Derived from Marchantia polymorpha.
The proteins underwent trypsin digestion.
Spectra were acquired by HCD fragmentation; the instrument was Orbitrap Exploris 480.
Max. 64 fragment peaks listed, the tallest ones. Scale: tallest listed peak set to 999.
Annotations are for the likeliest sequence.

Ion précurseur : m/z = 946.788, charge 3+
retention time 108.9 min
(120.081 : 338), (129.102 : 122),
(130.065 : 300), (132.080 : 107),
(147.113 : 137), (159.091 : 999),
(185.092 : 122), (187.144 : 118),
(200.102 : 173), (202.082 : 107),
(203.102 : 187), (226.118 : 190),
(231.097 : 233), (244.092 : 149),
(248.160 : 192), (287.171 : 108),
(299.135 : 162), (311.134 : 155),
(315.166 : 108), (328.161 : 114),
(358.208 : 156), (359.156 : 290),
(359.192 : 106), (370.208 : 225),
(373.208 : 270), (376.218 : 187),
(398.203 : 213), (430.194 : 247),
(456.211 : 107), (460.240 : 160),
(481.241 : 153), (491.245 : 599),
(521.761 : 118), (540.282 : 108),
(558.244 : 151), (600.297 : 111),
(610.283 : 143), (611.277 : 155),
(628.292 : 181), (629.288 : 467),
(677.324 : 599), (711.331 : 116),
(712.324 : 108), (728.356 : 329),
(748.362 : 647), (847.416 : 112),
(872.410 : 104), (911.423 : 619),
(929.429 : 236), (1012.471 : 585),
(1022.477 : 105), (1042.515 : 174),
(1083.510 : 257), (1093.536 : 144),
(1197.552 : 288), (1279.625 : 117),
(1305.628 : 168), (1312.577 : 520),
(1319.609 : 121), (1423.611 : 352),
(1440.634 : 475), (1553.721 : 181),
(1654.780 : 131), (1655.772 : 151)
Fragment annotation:
* 129.102 = y1-H2O
* 147.113 = y1
* 159.091 = immonium W
* 200.102 = int(QA)
* 202.082 = int(GSG)
* 203.102 = a2
* 231.097 = b2
* 244.092 = int(QD)
* 248.160 = y2
* 315.166 = int(AVGS)
* 328.161 = int(QAQ)
* 358.208 = y3-H2O
* 359.156 = b3
* 359.192 = y3-NH3
* 370.208 = int(AQAV)
* 376.218 = y3
* 430.194 = b4
* 456.211 = y7²⁺
* 491.245 = y4
* 611.277 = b6-H2O
* 629.288 = b6
* 677.324 = y5
* 711.331 = b7-NH3
* 728.356 = b7
* 748.362 = y6
* 872.410 = b9
* 911.423 = y7
* 929.429 = b10
* 1012.471 = y8
* 1042.515 = b11
* 1083.510 = y9
* 1197.552 = y10
* 1312.577 = y11
* 1423.611 = y12-NH3
* 1440.634 = y12
* 1553.721 = y13
* 1654.780 = y14
* 1655.772 = y14 iso1
Peptide candidates:
1. TEQAQAVGSGIAATIQDNATYAWDQTK (prob. 99%)
Modified residues: none
Calculated monoisotopic mass: 2837.3468 Da
Cleavages seen: 22 of 26
Residues whose order the peaks leave open: T1-E2, Q5-A6, G8-S9